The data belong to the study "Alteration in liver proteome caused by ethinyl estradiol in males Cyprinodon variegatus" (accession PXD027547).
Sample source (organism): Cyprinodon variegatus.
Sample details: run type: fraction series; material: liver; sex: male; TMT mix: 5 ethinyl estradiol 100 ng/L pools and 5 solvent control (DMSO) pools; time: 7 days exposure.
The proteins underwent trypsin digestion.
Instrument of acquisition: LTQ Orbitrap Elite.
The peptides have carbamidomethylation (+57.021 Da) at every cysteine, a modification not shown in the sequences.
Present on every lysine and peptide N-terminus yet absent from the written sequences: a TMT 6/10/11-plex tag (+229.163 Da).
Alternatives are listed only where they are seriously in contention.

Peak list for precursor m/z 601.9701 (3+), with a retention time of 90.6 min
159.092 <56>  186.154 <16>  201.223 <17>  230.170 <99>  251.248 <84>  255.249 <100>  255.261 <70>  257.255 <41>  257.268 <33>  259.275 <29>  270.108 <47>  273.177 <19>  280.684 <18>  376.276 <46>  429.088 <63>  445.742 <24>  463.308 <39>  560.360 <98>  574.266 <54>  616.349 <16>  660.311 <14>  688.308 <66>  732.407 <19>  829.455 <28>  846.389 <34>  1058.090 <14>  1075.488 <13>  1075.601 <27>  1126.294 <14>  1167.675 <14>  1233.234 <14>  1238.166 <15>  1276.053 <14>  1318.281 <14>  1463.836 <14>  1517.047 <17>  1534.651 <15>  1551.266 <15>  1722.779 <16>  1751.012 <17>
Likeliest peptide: DNDNWTPGDPSK
Posterior probability: 99%
Modified residues: only the fixed ones; Formula: C72[13C]8H120N18[15N]2O27; Calculated monoisotopic mass: 1802.8841 Da; Mass error: +2.4 ppm; Share of listed intensity explained: 43%; Stretches of unproven order: D1-D3, W5-T6, G8-D9
Marked peaks: y1 (376.276), y2 (463.308), y3 (560.360), y3(2+) (280.684), y5 (732.407), y6 (829.455), b3 (574.266), b4 (688.308), a4 (660.311), int PGD (270.108), imm. W (159.092), cleaved tag (230.170)